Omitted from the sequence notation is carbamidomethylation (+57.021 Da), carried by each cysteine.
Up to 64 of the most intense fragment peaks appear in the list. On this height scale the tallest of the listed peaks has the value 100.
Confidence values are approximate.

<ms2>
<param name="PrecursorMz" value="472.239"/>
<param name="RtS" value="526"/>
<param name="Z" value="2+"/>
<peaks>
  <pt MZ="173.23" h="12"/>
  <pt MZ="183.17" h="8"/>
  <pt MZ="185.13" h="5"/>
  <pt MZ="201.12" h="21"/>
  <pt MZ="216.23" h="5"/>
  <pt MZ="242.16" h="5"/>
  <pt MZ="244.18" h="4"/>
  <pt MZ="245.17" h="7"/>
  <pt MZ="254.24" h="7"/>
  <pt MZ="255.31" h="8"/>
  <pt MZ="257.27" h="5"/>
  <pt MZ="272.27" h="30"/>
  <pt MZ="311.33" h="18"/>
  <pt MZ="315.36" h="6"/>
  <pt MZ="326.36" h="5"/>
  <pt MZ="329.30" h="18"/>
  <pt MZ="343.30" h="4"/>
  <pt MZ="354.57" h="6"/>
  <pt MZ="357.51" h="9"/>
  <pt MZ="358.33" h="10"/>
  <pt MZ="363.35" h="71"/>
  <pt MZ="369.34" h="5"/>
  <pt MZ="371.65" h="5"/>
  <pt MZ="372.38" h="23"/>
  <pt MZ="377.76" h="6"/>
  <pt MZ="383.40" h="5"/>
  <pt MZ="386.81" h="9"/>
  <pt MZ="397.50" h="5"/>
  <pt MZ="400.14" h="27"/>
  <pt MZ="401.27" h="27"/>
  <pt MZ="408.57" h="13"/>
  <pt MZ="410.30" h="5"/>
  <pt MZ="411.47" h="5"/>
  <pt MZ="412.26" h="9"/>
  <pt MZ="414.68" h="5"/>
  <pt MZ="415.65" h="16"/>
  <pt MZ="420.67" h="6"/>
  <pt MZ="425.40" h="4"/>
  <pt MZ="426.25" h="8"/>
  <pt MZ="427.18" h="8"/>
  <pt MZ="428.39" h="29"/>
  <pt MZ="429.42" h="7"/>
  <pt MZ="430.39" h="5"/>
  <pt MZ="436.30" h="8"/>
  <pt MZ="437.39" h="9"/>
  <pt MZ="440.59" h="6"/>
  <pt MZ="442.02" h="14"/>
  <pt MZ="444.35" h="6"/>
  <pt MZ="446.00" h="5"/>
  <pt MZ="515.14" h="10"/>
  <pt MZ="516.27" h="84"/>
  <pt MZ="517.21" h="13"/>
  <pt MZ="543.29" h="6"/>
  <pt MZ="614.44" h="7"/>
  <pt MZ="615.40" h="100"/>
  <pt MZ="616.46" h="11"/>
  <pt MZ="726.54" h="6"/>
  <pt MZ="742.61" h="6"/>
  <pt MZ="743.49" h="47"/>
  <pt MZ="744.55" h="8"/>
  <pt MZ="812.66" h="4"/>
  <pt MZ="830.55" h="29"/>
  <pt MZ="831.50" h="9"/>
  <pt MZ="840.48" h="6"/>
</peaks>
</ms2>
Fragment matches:
- 185.13: y1 +R(+10)
- 272.27: y2 +S
- 401.27: y3 +E
- 516.27: y4 +D
- 615.40: y5 +V
- 743.49: y6 +Q
- 372.38: y6^2
- 830.55: y7 +S
- 201.12: b2 +IS
- 329.30: b3 +Q
- 428.39: b4 +V
- 543.29: b5 +D
- 254.24: y2-H2O
- 255.31: y2-NH3
- 363.35: y6-H2O^2
- 183.17: b2-H2O
- 311.33: b3-H2O
- 410.30: b4-H2O
- 173.23: a2
- 429.42: b4 iso1
- 517.21: y4 iso1
- 616.46: y5 iso1
- 744.55: y6 iso1
- 831.50: y7 iso1
Match: ISQVDESR(+10)
Assignment confidence: firm
Formula: C31[13C]6H64N8[15N]4O16 | Share of listed intensity explained: 67% | Bonds covered: 7 of 7 | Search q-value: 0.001 | From protein: Farnesyl pyrophosphate synthase (ERG20, P08524) | Location: 326-333 | Taxon: Saccharomyces cerevisiae | Measured neutral mass: 942.463 Da

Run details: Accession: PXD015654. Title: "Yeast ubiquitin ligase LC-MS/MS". The sample derives from Saccharomyces cerevisiae. Sample conditions: material: cells; medium: synthetic complete medium (SILAC light/heavy); time: early logarithmic phase. Digestion of the proteins employed trypsin. Acquisition: CID on LTQ Orbitrap Velos. Expect fragment mass errors of up to 0.5 m/z.